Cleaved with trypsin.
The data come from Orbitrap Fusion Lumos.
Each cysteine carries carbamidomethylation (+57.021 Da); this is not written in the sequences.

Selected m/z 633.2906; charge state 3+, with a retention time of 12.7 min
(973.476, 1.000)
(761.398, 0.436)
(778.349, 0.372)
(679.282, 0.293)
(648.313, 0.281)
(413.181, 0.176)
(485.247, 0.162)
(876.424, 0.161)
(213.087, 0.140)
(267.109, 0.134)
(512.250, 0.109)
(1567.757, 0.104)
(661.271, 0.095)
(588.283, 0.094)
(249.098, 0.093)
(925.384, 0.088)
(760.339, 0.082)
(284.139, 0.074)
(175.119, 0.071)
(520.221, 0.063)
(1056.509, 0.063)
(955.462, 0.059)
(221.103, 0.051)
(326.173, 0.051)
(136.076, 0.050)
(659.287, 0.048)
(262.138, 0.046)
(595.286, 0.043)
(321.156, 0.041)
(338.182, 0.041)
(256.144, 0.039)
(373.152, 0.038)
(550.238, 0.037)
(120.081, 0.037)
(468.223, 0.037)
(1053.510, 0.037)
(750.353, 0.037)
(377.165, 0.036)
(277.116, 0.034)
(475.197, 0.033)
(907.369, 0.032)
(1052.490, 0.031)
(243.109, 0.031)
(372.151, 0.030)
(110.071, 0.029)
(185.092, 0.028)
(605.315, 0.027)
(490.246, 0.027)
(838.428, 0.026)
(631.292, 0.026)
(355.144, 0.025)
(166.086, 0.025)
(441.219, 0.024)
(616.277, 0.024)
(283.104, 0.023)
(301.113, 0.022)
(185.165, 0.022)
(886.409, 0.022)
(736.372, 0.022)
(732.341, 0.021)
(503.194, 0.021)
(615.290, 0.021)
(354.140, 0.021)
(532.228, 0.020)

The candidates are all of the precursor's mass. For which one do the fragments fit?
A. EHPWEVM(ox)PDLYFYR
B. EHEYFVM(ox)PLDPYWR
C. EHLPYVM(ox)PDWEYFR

Selected: A, EHPWEVM(ox)PDLYFYR. Matched b and y ions by option: 12 for A, 2 for B and 4 for C.

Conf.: 99%
Assigned peaks:
110.071 Imm-H
120.081 Imm-F
136.076 Imm-Y
175.119 y1
185.092 PD-CO internal
213.087 PD internal
249.098 b2-H2O
256.144 PW-CO internal
267.109 b2
284.139 PW internal
321.156 y2-NH3
338.182 y2
413.181 PWE internal
468.223 y3-NH3
485.247 y3
512.250 PWEV internal
532.228 b4-H2O
550.238 b4
631.292 y4-NH3
648.313 y4
659.287 PWEVM(ox) internal
661.271 b5-H2O
679.282 b5
750.353 a6
760.339 b6-H2O
761.398 y5
778.349 b6
876.424 y6
907.369 b7-H2O
925.384 b7
955.462 y7-H2O
973.476 y7
1056.509 y8-CH4SO
1567.757 y12-CH4SO